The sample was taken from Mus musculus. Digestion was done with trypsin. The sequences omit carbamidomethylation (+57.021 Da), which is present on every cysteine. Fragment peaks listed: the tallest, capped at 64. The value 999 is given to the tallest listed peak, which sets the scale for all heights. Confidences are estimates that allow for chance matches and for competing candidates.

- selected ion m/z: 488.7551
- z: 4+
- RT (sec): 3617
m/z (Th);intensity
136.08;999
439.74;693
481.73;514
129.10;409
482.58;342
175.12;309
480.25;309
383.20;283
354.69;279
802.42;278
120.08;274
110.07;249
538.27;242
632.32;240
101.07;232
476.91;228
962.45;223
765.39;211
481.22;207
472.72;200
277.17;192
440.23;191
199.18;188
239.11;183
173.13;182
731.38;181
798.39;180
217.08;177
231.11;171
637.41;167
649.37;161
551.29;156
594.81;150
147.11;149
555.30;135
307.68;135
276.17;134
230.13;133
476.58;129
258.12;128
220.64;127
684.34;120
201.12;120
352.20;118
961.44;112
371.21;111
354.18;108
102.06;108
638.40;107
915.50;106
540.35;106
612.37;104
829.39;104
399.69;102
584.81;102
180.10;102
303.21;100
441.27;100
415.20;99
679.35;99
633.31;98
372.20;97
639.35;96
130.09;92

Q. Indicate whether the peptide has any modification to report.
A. No, none to report.

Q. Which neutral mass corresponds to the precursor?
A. Result 1950.991 Da; calc: (m/z − 1.00728) × 4.

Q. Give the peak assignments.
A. 147.11 [y1+ +K], 632.32 [y5+], 731.38 [y6+ +V], 802.42 [y7+ +A], 915.50 [y8+ +I], 239.11 [b2+ +TH], 352.20 [b3+ +L], 480.25 [b4+ +Q], 551.29 [b5+ +A], 679.35 [b6+ +Q], 129.10 [y1-H2O+], 130.09 [y1-NH3+], 101.07 [immonium Q], 102.06 [immonium E], 110.07 [immonium H], 136.08 [immonium Y]

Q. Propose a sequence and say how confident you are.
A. THLQAQAASEIAVGHQYK 99%

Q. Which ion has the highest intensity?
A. Identity of m/z 136.08: immonium Y - the immonium ion of tyrosine.

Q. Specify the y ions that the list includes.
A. y1, y5, y6, y7 and y8.

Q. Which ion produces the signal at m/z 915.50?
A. The peak at m/z 915.50 belongs to y8+, i.e. the last 8 residues (IAVGHQYK), charge 1+.